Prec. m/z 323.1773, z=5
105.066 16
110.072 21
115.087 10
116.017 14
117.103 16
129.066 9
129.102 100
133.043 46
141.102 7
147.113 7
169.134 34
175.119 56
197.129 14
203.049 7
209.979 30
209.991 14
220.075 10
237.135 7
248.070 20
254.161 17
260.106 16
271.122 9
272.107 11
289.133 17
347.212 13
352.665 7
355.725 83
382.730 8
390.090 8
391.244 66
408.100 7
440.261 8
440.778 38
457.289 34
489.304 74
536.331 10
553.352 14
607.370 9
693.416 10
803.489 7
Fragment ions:
* 175.119 = y1
* 457.289 = y4
* 355.725 = y6²⁺
* 391.244 = y7²⁺
* 440.778 = y8²⁺
* 489.304 = y9²⁺
* 553.352 = y10²⁺
* 260.106 = b2
* 440.261 = y4-NH3
* 693.416 = y6-NH3
* 347.212 = y6-NH3²⁺
* 382.730 = y7-NH3²⁺
* 169.134 = int PV-CO
* 197.129 = int PV
* 220.075 = int C[+57.0215]S-CO
* 248.070 = int C[+57.0215]S
* 254.161 = int PR
* 289.133 = int C[+57.0215]K
* 390.090 = int C[+57.0215]SC[+57.0215]-H2O
* 408.100 = int C[+57.0215]SC[+57.0215]
* 536.331 = int PRPGK
* 133.043 = immonium C(cam)
Proposed peptide: VC[+57.0215]SC[+57.0215]KPVAPRPGKR (99%)
Molecular formula: C67H118N24O18S2; Bonds covered: 8 of 13; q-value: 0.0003; Measured neutral mass: 1610.850 Da; Stretches of unproven order: V1-C2, S3-C4, P9-R10, P11-K13

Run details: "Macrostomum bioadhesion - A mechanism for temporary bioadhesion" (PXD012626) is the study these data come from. The sample was taken from Macrostomum lignano. Sample details: strain: DV1; material: tail tissue; extract: deglycosylated. Digestion: trypsin. Note that the data were acquired on Q Exactive with HCD fragmentation.